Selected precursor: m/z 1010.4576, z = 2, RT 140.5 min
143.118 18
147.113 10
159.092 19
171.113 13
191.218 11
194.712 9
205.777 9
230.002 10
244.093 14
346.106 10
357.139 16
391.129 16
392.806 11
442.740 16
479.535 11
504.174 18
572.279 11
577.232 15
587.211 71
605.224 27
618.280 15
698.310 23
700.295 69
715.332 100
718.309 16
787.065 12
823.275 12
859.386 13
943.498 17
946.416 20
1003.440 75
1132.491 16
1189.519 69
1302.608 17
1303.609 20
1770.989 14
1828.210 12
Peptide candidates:
#1 (+42.01)-AQDM(+15.99)TLLWGSGSPPC(+57.02)WR - 99%
PTMs: acetylation on the N-terminus, oxidation on M4 and carbamidomethylation on C15 | Molecular formula: C88H130N24O27S2 | Mass error: +1.4 ppm | Backbone bonds with an ion: 10 of 16 | Organism: Dicentrarchus labrax
Fragment annotation:
618.28  y4
715.33  y5
859.39  y7
946.42  y8
1003.44  y9
1189.52  y10
1302.61  y11
357.14  b3
504.17  b4
605.22  b5
718.31  b6
698.31  y5-NH3
587.21  b5-H2O
700.30  b6-H2O
244.09  int. QD
391.13  int. QDM(+15.99)
159.09  imm(W)
1303.61  y11 isotope

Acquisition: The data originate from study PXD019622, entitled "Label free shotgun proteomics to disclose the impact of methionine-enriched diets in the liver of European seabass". In terms of species, the sample is from Dicentrarchus labrax. The sample: material: liver; time: 85 days of feeding. The protease here was trypsin. Instrument of acquisition: Q Exactive.